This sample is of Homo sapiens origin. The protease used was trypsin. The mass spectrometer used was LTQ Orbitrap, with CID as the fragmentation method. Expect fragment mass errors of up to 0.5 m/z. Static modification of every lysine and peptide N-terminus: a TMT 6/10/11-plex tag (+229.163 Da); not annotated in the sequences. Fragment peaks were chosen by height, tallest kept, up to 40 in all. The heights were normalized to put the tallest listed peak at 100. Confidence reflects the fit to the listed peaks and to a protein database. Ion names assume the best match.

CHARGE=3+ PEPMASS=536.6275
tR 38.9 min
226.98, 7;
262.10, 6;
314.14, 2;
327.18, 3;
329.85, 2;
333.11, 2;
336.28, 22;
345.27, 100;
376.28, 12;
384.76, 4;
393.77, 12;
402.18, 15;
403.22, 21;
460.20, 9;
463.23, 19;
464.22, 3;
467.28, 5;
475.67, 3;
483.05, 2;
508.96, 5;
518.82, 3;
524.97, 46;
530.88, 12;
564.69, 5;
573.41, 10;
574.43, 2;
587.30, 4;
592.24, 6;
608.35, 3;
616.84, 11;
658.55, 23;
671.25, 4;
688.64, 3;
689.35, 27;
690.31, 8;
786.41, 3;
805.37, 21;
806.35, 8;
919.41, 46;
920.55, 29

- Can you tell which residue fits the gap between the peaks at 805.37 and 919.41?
  The spacing comes out at 114.04. That corresponds to asparagine (N), residue mass 114.04.

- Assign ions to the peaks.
  345.27,b1 or y4(2+)
919.41,b6
920.55,b6 M+1
689.35,y4
805.37,b5
403.22,b5(2+)
463.23,y2
402.18,y5(2+)
530.88,parent-H2O(3+)
376.28,y1
616.84,b9(2+)
573.41,b8(2+)
460.20,b6(2+)
806.35,b5 M+1
690.31,y4 M+1
592.24,y3
508.96,b7(2+)
587.30,b3
671.25,y4-H2O
786.41,y5-NH3
464.22,y2 M+1
475.67,y6(2+)

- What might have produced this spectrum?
  DLEAFNPESK (99%)

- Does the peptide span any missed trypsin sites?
  No site was missed.

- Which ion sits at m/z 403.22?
  m/z 403.22 is identified as b5(2+), representing the first 5 residues (DLEAF), charge 2+.

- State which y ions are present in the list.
  y1, y2, y3, y4, y5 and y6.